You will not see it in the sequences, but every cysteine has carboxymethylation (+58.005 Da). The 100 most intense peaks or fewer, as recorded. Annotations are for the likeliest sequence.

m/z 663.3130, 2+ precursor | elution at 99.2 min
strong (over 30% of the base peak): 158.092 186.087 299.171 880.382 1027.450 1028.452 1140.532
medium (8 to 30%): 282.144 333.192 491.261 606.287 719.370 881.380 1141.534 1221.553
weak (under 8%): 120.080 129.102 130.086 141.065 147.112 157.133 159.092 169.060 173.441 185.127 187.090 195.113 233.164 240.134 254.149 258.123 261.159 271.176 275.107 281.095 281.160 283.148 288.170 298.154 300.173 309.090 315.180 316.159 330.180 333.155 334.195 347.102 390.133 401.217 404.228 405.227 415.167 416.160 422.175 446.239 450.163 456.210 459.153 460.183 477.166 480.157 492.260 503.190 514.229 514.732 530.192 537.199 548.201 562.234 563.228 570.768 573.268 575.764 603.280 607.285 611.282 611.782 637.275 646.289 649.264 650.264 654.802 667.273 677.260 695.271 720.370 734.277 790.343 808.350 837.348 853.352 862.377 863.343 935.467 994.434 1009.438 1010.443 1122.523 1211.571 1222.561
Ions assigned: 147.112 y1 +K, 333.192 y2 +W, 404.228 y3 +A, 491.261 y4 +S, 606.287 y5 +D, 719.370 y6 +L, 880.382 y7 +C, 1027.450 y8 +F, 514.229 y8^2+, 1140.532 y9 +L, 570.768 y9^2+, 1211.571 y10 +A, 186.087 b2 +NA, 299.171 b3 +L, 446.239 b4 +F, 129.102 y1-H2O, 130.086 y1-NH3, 315.180 y2-H2O, 862.377 y7-H2O, 1009.438 y8-H2O, 1122.523 y9-H2O, 169.060 b2-NH3, 281.160 b3-H2O, 282.144 b3-NH3, 158.092 a2, 271.176 a3, 654.802 prec-NH3^2+, 157.133 internal AL-CO, 185.127 internal AL, 233.164 internal LF-CO, 258.123 internal AW, 261.159 internal LF, 275.107 internal CL, 281.095 internal FC-CO, 309.090 internal FC, 390.133 internal CLD, 422.175 internal LFC, 460.183 internal DSAW, 477.166 internal CLDS, 537.199 internal FCLD, 120.080 imm. F, 159.092 imm. W, 187.090 b2 iso1, 283.148 b3-NH3 iso1, 300.173 b3 iso1, 334.195 y2 iso1, 405.227 y3 iso1, 492.260 y4 iso1, 514.732 y8^2+ iso1, 607.285 y5 iso1, 720.370 y6 iso1, 881.380 y7 iso1, 1010.443 y8-H2O iso1, 1028.452 y8 iso1, 1141.534 y9 iso1
Top candidate: NALFCLDSAWK [very strong]
Calculated mass: 1324.6122 Da
Share of listed intensity explained: 87%
Organism: Bos taurus
Order not fixed by the main ion series: none

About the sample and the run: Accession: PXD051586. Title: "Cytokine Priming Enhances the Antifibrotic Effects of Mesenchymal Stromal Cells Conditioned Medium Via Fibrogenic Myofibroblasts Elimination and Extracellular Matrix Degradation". Taxon: Homo sapiens. Recorded for this sample: strain: adipose-derived mesenchymal stromal cells; material: conditioned medium; treatment: none (resting); extract: proteins retained on 3 kDa filter. The proteins were cleaved with trypsin. The measurements were made on Orbitrap Fusion.